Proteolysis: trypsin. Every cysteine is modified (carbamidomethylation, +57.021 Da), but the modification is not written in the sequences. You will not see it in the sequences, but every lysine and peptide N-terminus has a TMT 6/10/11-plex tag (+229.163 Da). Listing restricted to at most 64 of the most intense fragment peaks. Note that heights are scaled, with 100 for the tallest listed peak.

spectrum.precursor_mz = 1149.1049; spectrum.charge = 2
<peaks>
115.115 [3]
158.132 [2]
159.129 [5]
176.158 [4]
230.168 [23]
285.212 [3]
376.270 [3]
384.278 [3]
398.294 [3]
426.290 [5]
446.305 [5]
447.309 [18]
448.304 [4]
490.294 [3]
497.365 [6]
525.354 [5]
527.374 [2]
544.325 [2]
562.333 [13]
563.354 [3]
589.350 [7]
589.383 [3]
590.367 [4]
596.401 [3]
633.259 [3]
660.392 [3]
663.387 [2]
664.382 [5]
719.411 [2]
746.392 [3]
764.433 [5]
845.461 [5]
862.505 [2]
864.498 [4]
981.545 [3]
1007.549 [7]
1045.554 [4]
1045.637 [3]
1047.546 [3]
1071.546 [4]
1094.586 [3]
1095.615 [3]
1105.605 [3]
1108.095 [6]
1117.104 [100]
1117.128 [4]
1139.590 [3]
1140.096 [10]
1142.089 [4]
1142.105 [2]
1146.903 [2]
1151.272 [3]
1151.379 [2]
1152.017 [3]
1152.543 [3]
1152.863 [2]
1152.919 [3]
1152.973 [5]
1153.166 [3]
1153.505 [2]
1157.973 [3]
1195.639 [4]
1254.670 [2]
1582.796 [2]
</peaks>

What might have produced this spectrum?
M(+15.99)LVAGQEAGTSGSVTTDAK (prob. 0.99)

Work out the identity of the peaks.
prec-64^2 1117.104, tag ion 230.168, y2 447.309, y3 562.333, prec-18^2 1140.096, b3 589.350, y8 1007.549, y5 764.433, b2-64 426.290, b3-64 525.354, b6 845.461, b8 1045.554, y10 1195.639, y1 376.270, b2 490.294, b4 660.392, b8-64 981.545, y9 1094.586, y3-18 544.325, y4 663.387

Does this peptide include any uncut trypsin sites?
There are none.

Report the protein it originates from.
Putative lipid kinase (HaLaN_08498, A0A699Z158, Haematococcus lacustris), residues 182 to 200.

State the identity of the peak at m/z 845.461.
Peak m/z 845.461 -> b6: the first 6 residues (MLVAGQ), charge 1+.